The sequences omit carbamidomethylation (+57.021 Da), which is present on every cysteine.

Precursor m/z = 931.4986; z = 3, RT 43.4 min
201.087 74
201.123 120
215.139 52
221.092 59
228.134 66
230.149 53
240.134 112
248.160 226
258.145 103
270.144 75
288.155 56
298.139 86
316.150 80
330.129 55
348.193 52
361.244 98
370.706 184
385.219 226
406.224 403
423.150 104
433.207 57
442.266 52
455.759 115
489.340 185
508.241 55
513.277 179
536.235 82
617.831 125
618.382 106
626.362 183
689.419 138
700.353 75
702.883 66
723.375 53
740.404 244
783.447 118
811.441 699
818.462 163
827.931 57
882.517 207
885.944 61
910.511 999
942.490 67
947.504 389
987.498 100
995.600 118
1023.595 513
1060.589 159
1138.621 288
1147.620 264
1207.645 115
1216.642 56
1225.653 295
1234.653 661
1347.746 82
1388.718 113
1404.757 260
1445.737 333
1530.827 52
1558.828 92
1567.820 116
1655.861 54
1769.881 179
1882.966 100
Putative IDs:
* RIDQINAVLN[Deamidated]SYGISSIEEAEKITK, 99%
PTMs: deamidation on N10; Intensity explained: 94%; Cleavages seen: 21 of 24; Protein match: GGGtGRT protein (RIL182_01792, C7GFG3); Taxon: Roseburia intestinalis; Observed mass: 2791.474 Da
Assignments:
248.160	y2 +TK
361.244	y3 +I
489.340	y4 +K
618.382	y5 +E
689.419	y6 +A
818.462	y7 +E
947.504	y8 +E
1060.589	y9 +I
1147.620	y10 +S
1234.653	y11 +S
617.831	y11^2
1347.746	y12 +I
1404.757	y13 +G
702.883	y13^2
1567.820	y14 +Y
827.931	y15^2 +S
1769.881	y16 +N[Deamidated]
1882.966	y17 +L
385.219	b3 +RID
513.277	b4 +Q
626.362	b5 +I
740.404	b6 +N
370.706	b6^2
811.441	b7 +A
406.224	b7^2
910.511	b8 +V
455.759	b8^2
1023.595	b9 +L
1138.621	b10 +N[Deamidated]
1225.653	b11 +S
1388.718	b12 +Y
1445.737	b13 +G
723.375	b13^2
1558.828	b14 +I
230.149	y2-H2O
1207.645	b11-H2O
783.447	a7
882.517	a8
995.600	a9
1530.827	a14
201.087	EA internal
201.123	IS internal
215.139	IT internal
221.092	YG internal
228.134	IN internal
240.134	EK-H2O internal
258.145	EK internal
270.144	ISS-H2O internal
288.155	ISS internal
298.139	LN[Deamidated]S-H2O internal
316.150	LN[Deamidated]S internal
330.129	EEA internal
423.150	N[Deamidated]SYG internal
442.266	AEKI internal

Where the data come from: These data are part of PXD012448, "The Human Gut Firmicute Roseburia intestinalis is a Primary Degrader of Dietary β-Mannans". Origin (species): Roseburia intestinalis L1-82. The protein sample was treated with trypsin for digestion. Instrument: Q Exactive; fragmentation: HCD.